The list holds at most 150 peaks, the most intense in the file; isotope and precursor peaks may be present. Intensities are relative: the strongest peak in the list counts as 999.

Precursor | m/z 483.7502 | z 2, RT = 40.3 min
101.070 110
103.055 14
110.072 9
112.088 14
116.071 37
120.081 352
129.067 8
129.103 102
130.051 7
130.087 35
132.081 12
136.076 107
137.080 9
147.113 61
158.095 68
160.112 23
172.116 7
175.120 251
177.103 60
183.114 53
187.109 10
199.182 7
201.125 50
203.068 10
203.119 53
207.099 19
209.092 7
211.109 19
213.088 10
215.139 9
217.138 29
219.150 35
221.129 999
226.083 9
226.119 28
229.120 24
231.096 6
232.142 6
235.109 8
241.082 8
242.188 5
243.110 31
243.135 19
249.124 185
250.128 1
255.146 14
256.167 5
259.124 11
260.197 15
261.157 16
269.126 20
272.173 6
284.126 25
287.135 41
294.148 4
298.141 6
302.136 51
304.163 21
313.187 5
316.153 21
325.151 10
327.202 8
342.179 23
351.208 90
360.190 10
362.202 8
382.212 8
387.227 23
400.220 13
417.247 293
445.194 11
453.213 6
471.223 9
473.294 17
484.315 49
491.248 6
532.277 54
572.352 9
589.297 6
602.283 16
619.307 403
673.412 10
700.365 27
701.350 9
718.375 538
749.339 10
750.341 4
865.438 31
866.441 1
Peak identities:
ion	m/z
y1	175.120
y2	304.163
y3	417.247
y4	532.277
y5	619.307
y6	718.375
y7	865.438
b2	249.124
y1-NH3	158.095
y2-NH3	287.135
y3-NH3	400.220
y5-NH3	602.283
y6-H2O	700.365
y6-NH3	701.350
a2	221.129
int(VS)	187.109
int(SD)	203.068
int(IE-CO)	215.139
int(IE)	243.135
int(VSD-H2O)	284.126
int(SDI-H2O)	298.141
int(VSD)	302.136
int(SDI)	316.153
int(SDIE)	445.194
immonium R-NH3	112.088
immonium F	120.081
b2+i	250.128
y7+i	866.441
Likeliest peptide: TFVSDIER - almost certain, 99%
Modifications: none
Molecular formula: C42H67N11O15
Monoisotopic mass: 965.4818 Da
Error: +4.2 ppm
Share of listed intensity explained: 71%
Bond coverage: 7 of 7
Observed mass: 965.486 Da
Order not shown by the fragments: none
Another precursor seems to contribute: EVNQLIEEETNK/3 at m/z 482.58, with y1 147.113, b2 229.120, y2 261.157, y3 362.202, b4 471.223, y4 491.248, y6 749.339

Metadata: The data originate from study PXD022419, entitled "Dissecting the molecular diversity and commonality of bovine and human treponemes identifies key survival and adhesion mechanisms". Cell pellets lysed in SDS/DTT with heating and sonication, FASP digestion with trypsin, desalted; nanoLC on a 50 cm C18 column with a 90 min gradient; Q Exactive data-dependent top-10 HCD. Sample conditions: organism: Treponema sp. T19; material: cell pellet. Proteins were digested with trypsin. MS instrument: Q Exactive.